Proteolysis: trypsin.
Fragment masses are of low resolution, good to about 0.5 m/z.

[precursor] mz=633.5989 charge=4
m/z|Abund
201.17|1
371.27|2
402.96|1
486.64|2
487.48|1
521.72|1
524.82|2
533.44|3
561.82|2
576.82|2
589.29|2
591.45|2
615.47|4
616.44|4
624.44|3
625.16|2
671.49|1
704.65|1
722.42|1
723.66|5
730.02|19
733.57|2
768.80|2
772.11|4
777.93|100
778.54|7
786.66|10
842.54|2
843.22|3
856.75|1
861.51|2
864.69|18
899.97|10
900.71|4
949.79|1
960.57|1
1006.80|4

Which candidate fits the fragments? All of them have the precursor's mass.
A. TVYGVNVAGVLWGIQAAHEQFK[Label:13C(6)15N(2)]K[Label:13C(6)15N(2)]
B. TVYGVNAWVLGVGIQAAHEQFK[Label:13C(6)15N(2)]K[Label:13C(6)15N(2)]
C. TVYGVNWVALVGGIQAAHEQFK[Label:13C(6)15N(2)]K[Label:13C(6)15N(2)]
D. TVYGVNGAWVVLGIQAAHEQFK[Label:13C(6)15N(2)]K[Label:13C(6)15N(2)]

Option A.

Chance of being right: 99%
Fragment annotation:
524.82 y13³⁺
576.82 y15³⁺
723.66 y20³⁺
730.02 y12²⁺
733.57 b7
777.93 y21³⁺
786.66 y13²⁺
864.69 y15²⁺
899.97 y16²⁺
1006.80 y18²⁺